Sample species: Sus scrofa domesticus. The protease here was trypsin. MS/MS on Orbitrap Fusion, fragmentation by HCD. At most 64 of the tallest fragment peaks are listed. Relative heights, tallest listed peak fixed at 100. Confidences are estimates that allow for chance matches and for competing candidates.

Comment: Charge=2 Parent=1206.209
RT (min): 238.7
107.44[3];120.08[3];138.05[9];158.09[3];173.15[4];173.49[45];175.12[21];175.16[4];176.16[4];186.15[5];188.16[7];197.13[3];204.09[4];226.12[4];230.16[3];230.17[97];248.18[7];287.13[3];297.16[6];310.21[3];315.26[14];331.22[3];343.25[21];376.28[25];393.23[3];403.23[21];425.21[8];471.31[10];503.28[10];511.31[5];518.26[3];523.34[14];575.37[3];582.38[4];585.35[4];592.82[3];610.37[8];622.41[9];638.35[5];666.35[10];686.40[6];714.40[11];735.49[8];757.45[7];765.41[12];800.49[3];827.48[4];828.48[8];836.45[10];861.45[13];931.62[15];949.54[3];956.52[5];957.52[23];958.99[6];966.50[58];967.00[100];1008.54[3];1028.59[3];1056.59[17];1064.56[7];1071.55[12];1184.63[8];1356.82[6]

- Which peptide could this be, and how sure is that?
  (tmt)-PPSVFAEVPQAQPVLVFK(tmt)
ID confidence: very high
Other candidates: none close

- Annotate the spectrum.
  m/z 120.08: imm(F)
m/z 230.17: whole tag
m/z 376.28: y1
m/z 511.31: b3
m/z 523.34: y2
m/z 582.38: a4
m/z 610.37: b4
m/z 622.41: y3
m/z 735.49: y4
m/z 757.45: b5
m/z 828.48: b6
m/z 931.62: y6
m/z 957.52: b7
m/z 1028.59: a8
m/z 1056.59: b8

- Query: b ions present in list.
  b3, b4, b5, b6, b7 and b8.